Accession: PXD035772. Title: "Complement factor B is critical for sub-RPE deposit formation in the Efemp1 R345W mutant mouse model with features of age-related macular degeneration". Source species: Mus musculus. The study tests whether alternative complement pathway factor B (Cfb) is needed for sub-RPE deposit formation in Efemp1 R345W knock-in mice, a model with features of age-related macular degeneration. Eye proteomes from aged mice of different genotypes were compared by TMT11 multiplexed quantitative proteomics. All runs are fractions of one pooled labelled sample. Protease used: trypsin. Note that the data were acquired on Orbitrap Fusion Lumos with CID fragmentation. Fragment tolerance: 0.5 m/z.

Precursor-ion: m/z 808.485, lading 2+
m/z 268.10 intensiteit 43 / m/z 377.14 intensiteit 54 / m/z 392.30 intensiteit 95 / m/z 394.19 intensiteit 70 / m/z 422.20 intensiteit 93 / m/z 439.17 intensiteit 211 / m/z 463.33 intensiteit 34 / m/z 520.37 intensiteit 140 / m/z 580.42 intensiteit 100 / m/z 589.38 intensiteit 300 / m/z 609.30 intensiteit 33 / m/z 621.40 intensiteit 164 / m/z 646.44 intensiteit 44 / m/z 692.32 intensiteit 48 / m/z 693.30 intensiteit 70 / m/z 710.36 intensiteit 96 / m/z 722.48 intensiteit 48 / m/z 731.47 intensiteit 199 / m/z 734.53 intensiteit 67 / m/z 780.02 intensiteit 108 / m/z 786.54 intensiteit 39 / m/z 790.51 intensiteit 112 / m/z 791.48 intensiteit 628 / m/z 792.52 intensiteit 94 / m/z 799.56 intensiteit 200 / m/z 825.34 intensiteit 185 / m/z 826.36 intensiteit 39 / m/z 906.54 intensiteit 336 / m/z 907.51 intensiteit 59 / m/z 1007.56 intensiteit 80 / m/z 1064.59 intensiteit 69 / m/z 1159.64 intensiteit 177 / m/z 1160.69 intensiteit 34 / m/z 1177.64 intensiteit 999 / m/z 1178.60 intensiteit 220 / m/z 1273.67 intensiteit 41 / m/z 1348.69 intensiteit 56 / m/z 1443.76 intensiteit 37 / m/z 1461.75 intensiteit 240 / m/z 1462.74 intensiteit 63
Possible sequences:
- [+229.1629]-INPETLETIK[+229.1629] (confidence 0.55)
- something else (confidence 0.45)
Neutral mass: 1614.955 Da
Ion assignments: 1159.64: y8, 580.42: y8²⁺, 1273.67: y9 +N, 439.17: b2-H2O, 799.56: prec-H2O²⁺, 1160.69: y8 isotope